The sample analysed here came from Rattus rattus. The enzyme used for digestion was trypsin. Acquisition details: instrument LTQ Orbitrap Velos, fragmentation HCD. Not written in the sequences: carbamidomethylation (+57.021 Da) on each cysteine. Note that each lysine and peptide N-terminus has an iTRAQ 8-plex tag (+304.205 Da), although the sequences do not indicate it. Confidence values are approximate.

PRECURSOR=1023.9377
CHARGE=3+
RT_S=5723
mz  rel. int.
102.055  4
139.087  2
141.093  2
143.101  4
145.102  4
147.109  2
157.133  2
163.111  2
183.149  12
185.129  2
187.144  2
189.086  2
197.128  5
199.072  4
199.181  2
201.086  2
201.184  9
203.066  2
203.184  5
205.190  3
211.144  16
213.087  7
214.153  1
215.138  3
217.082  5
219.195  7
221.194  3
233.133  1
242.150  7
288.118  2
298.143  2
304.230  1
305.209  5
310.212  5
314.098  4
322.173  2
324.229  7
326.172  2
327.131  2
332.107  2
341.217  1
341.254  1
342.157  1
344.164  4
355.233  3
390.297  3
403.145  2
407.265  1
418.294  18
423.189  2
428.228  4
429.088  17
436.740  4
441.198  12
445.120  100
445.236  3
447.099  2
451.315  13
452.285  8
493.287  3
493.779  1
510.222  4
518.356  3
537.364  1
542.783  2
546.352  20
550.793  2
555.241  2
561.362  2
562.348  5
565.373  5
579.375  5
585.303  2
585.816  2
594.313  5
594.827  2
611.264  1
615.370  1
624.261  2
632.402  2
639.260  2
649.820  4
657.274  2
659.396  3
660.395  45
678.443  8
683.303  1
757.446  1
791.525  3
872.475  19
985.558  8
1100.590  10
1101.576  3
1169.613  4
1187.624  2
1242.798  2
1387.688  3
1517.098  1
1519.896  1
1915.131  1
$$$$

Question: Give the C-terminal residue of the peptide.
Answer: Residue: lysine (K).

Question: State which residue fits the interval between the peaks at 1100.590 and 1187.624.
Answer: The step is 87.034; serine (S) has residue mass 87.032 and matches it.

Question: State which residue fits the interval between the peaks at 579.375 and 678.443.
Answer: Between the peaks lies a gap of 99.068, matching valine (V), for which the residue mass is 99.068.

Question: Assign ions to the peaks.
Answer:
y1 +K	451.315
y2 +Q	579.375
y3 +V	678.443
y4 +L	791.525
y8	1242.798
b1 +L	418.294
b2 +Q	546.352
b3 +N	660.395
b4 +P	757.446
b5 +D	872.475
b6 +L	985.558
b7 +D	1100.590
b8 +S	1187.624
b10 +EA	1387.688
y2-H2O	561.362
y2-NH3	562.348
b8-H2O	1169.613
a1	390.297
a2	518.356
a3	632.402
int(SEA)	288.118
int(DSE-H2O)	314.098
int(LPL)	324.229
int(PDL)	326.172
int(NPD)	327.131
int(DSE)	332.107
int(QLV)	341.217
int(LLQ)	355.233
int(DSEA)	403.145
int(PDLD)	441.198
int(PLLQ)	452.285
int(PLLQL)	565.373
int(PDLDSE)	657.274
immonium E	102.055
tag ion	305.209
b7 13C	1101.576

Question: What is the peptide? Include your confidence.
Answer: LQNPDLDSEALLTLPLLQLVQK [99%]

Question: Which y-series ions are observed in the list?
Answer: y1, y2, y3, y4 and y8.